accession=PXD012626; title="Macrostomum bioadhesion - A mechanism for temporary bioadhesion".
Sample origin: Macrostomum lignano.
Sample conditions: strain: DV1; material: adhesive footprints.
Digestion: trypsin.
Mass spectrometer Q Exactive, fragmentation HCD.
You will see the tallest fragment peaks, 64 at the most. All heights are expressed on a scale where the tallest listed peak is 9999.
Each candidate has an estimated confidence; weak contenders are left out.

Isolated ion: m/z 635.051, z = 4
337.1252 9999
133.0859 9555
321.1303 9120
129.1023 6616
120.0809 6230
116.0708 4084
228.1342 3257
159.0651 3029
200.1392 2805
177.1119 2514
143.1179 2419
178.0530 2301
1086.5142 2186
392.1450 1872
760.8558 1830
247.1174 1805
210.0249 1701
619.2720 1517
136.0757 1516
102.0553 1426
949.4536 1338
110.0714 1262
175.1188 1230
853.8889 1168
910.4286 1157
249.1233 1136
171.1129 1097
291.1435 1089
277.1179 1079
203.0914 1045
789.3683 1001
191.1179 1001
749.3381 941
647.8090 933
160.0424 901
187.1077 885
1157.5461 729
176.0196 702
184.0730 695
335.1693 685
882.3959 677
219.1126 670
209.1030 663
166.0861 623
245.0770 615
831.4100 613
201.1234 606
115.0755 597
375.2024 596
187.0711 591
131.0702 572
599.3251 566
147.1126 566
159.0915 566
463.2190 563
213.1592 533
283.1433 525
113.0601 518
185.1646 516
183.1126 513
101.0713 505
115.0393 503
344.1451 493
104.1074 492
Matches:
#1 (+57.02)-VAFEDVLGEPEHAHSIDC(+57.02)LWR (65%)
Measured neutral mass: 2536.175 Da
Peak labels: 175.1188: y1 | 749.3381: y5 | 949.4536: y7 | 1086.5142: y8 | 1157.5461: y9 | 647.8090: y10^2+ | 760.8558: y12^2+ | 853.8889: y14^2+ | 910.4286: y15^2+ | 228.1342: b2 | 375.2024: b3 | 619.2720: b5 | 129.1023: a1 | 200.1392: a2 | 344.1451: EDV internal | 392.1450: FED internal | 102.0553: immonium E | 110.0714: immonium H | 120.0809: immonium F | 159.0915: immonium W